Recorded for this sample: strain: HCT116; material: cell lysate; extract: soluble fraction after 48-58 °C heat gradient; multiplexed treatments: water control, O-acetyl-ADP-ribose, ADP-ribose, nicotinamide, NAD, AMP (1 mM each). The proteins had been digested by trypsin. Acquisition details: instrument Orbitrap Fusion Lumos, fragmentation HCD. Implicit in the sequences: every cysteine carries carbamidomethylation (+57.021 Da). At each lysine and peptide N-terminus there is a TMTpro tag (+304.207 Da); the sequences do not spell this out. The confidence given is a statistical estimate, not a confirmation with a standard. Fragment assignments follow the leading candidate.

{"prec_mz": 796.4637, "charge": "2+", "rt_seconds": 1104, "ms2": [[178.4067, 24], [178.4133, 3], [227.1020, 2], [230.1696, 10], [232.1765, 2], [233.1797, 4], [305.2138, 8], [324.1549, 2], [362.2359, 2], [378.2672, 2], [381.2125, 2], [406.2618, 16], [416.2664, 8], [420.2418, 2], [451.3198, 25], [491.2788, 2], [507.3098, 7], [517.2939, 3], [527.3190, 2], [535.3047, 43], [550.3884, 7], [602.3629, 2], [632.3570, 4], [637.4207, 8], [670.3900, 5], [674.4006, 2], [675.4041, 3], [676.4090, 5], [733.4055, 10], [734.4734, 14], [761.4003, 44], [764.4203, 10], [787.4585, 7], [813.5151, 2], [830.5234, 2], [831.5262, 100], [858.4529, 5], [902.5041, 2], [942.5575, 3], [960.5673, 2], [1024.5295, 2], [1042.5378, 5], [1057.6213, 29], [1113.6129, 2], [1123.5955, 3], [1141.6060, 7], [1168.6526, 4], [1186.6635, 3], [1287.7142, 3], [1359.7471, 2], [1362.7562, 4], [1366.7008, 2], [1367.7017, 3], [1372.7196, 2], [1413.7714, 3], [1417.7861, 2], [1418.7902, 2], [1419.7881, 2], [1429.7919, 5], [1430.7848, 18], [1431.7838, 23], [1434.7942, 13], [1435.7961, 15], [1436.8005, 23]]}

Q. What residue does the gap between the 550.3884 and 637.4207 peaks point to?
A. That is a gap of 87.0323, so it matches serine (S) (residue mass 87.0320).

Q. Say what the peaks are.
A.
ion	m/z
y1	451.3198
y2	550.3884
y3	637.4207
y4	734.4734
y5	831.5262
y5++	416.2664
y6	960.5673
y7	1057.6213
y8	1186.6635
b1	406.2618
b2	535.3047
b3	632.3570
b4	761.4003
b5	858.4529
b7	1042.5378
b8	1141.6060
y5-H2O	813.5151
y6-H2O	942.5575
y8-H2O	1168.6526
b2-H2O	517.2939
b7-H2O	1024.5295
b8-H2O	1123.5955
a1	378.2672
a2	507.3098
a4	733.4055
a8	1113.6129
precursor-H2O++	787.4585
internal EP	227.1020
internal PEP	324.1549
internal PPSV	381.2125
whole tag	305.2138

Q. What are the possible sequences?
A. TEPEPPSVK (0.99)

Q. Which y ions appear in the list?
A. y1, y2, y3, y4, y5, y6, y7 and y8.

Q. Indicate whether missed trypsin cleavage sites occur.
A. None present.